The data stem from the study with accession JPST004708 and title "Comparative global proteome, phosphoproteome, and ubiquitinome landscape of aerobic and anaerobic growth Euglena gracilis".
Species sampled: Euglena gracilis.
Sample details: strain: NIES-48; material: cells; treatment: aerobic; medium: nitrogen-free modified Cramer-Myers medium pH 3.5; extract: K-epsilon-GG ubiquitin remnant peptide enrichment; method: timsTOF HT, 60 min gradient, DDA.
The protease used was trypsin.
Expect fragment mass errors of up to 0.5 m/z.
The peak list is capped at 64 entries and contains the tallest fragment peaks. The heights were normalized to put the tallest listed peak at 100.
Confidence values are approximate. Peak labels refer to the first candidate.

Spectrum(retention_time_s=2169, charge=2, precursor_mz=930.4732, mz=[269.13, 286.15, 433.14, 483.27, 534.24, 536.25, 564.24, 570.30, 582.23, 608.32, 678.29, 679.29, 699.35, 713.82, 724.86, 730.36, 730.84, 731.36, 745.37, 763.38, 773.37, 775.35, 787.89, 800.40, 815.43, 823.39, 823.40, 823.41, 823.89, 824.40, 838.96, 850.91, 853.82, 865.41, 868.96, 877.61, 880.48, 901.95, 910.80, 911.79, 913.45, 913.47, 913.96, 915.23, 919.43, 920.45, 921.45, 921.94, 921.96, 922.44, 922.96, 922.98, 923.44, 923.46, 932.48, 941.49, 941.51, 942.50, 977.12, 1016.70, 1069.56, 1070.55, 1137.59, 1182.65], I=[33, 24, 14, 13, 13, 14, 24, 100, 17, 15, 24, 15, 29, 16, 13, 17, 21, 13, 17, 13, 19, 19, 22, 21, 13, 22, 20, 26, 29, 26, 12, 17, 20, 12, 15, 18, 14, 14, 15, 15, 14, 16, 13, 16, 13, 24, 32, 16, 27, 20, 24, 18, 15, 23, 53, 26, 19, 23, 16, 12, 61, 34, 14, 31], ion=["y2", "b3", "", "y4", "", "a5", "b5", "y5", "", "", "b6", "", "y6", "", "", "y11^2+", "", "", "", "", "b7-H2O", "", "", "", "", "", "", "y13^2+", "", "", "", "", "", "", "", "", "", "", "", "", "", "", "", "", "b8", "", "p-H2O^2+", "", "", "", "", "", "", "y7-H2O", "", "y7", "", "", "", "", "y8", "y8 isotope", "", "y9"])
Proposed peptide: TLADYNIQK[GG]ESTLHL - confident
Formula: C81H130N22O28 | Calculated monoisotopic mass: 1858.9425 Da | Precursor error: -5.7 ppm | Matched intensity: 39% | Bond coverage: 11 of 14 | Cleavage: one end was not made by the enzyme